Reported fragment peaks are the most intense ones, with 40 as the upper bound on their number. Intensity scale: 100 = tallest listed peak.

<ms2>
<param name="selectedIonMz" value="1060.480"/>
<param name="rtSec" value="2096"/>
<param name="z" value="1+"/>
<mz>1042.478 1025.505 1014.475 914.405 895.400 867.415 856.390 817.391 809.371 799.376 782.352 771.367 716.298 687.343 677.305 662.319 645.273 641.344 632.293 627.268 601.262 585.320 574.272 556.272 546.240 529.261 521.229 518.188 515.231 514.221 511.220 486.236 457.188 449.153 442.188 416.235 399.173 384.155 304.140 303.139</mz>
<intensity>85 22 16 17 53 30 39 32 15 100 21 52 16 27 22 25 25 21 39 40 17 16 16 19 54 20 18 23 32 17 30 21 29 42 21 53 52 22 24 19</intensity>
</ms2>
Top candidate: NESAIFHGW
ID confidence: confident
Not ruled out: none in contention
Mods: none
Monoisotopic mass: 1059.4774 Da
Bonds covered: 5 of 8
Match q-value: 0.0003
Protein: Conserved oligomeric Golgi complex subunit 8 (COG8, Q96MW5)
Location: 310-318
Protein's organism: Homo sapiens
Residues whose order the peaks leave open: N1-E2, S3-I5
Fragment ions:
- 384.155: b4-H2O+
- 399.173: y3+
- 515.231: b5+
- 546.240: y4+
- 645.273: b6-NH3+
- 662.319: b6+
- 771.367: a7+
- 782.352: b7-NH3+
- 799.376: b7+
- 817.391: y7+
- 856.390: b8+
- 1042.478: precursor-H2O+

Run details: Organism: Homo sapiens. Sample conditions: material: pleural effusion cells; clinical group: epithelioid malignant pleural mesothelioma; extract: HLA class I peptides (W6/32 immunoprecipitation). Peptides analyzed as is, no protease digest. The mass spectrometer was Bruker Daltonics timsTOF series.